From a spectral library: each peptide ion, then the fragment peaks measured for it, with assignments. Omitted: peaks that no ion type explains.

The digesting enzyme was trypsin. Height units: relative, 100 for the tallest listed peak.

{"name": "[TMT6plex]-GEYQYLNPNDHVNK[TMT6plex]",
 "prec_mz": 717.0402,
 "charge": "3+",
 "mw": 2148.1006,
 "mz_array": [1424.669, 1423.666, 1098.544, 1097.543, 1069.547, 1052.566, 1035.548, 983.501, 955.510, 938.488, 870.417, 841.471, 726.444, 707.354, 679.359, 677.297, 589.385, 579.296, 575.295, 572.362, 563.255, 551.301, 526.787, 518.279, 517.782, 490.317, 478.762, 478.260, 473.291, 472.307, 464.187, 441.172, 421.240, 416.233, 388.238, 376.275, 367.135, 363.726, 352.161, 327.129, 292.128, 287.191, 277.154, 253.092, 249.159, 237.134, 230.170, 228.133, 225.098, 212.103, 209.139, 184.108, 136.075, 110.071],
 "intensity_array": [4, 3, 27, 25, 4, 11, 3, 21, 9, 3, 56, 9, 24, 94, 15, 2, 61, 32, 2, 2, 5, 9, 14, 6, 4, 100, 3, 3, 13, 3, 11, 2, 4, 32, 8, 33, 2, 13, 3, 22, 5, 5, 2, 10, 3, 8, 54, 2, 5, 9, 9, 3, 62, 46],
 "label": ["b10 isotope", "b10", "b7 isotope", "b7", "a7", "y7", "y7-NH3", "b6", "y6", "y6-NH3", "b5", "y5", "y4", "b4", "a4", "PNDHVN internal", "y3", "b3", "y8-NH3++", "y3-NH3", "PNDHV internal", "a3", "y7++", "y7-H2O++ isotope", "y7-H2O++", "y2", "y6++ isotope", "y6++", "y2-NH3", "y2-H2O", "PNDH internal", "NPND internal", "y5++", "b2", "a2", "y1", "NDH internal", "y4++", "DHV internal", "PND internal", "YQ internal", "b1", "YL internal", "DH internal", "YL-CO internal", "HV internal", "tag ion", "LN internal", "DH-CO internal", "NP internal", "HV-CO internal", "NP-CO internal", "imm. Y", "imm. H"]}
Confidence in the match: 0.99